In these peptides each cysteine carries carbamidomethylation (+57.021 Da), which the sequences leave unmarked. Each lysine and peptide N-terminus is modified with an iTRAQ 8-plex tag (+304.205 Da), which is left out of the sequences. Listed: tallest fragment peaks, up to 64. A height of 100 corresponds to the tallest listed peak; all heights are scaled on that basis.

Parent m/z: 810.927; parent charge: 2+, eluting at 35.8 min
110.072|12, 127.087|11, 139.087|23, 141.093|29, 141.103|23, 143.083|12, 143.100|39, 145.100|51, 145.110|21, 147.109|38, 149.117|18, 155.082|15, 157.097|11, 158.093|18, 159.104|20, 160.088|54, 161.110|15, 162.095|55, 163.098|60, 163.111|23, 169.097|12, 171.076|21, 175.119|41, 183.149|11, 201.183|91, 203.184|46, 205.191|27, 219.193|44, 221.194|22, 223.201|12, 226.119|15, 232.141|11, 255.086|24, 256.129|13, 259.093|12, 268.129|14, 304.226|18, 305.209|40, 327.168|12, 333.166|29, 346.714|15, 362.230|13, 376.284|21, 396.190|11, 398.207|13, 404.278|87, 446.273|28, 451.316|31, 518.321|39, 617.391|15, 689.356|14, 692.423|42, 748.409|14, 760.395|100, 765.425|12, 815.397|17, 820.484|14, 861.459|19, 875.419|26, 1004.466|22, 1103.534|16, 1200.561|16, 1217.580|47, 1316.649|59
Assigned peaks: [(158.093, "y1-NH3+"), (175.119, "y1+"), (232.141, "y2+"), (376.284, "a1+"), (404.278, "b1+"), (446.273, "y4+"), (518.321, "b2+"), (617.391, "b3+"), (689.356, "y7+"), (760.395, "y8+"), (861.459, "b5+"), (875.419, "y9+"), (1004.466, "y10+"), (1103.534, "y11+"), (1200.561, "y12-NH3+"), (1217.580, "y12+")]
Proposed sequence: VNVEDAGGETLGR (99%)
Formula: C60[13C]7H113N20[15N]O25 | Matched intensity: 30% | Bonds covered: 9 of 12 | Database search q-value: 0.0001 | Neutral mass: 1619.839 Da | Residues whose order the peaks leave open: G7-E9, T10-L11

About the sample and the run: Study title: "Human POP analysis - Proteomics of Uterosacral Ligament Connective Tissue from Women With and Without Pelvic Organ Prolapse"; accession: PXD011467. This sample is of Homo sapiens origin. Experimental condition: material: uterosacral ligament connective tissue. Protease used: trypsin. Instrument used: Q Exactive.